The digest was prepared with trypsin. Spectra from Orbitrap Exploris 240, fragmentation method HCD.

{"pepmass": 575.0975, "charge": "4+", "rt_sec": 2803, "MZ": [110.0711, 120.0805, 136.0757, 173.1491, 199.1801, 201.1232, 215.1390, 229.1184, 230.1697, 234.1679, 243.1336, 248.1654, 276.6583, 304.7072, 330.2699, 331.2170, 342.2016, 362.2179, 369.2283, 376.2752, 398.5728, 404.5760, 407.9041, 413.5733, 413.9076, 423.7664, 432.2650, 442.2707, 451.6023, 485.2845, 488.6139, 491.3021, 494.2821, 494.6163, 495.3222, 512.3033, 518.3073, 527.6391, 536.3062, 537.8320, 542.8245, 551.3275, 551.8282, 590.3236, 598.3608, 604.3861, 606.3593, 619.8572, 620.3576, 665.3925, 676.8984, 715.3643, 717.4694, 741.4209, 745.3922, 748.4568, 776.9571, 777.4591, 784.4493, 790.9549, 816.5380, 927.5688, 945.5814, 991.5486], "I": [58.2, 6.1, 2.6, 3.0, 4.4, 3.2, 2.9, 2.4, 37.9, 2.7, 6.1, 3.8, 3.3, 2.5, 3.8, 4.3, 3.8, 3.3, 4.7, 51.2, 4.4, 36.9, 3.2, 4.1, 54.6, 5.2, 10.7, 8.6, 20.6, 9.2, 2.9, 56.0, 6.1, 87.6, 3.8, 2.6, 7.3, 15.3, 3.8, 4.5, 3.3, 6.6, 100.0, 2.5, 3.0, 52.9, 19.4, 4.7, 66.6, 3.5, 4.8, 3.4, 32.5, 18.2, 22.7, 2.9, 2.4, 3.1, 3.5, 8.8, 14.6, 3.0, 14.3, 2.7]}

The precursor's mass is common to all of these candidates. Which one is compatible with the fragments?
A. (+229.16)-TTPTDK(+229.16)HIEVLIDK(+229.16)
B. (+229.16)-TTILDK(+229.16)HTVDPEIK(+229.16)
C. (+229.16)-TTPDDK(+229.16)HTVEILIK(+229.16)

A ((+229.16)-TTPTDK(+229.16)HIEVLIDK(+229.16)).

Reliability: 0.99
Ions assigned: 376.28 y1; 491.30 y2; 604.39 y3; 717.47 y4; 816.54 y5; 945.58 y6; 598.36 y8++; 331.22 b1; 432.27 b2; 745.39 b5; 551.83 b6++; 620.36 b7++; 413.91 b7+++; 676.90 b8++; 451.60 b8+++; 741.42 b9++; 494.62 b9+++; 790.95 b10++; 527.64 b10+++; 927.57 y6-H2O; 542.82 b6-H2O++; 201.12 int EV-CO; 215.14 int IE-CO; 229.12 int EV; 243.13 int IE; 342.20 int IEV; 495.32 int K(+229.16)H; 110.07 imm. H; 230.17 cleaved tag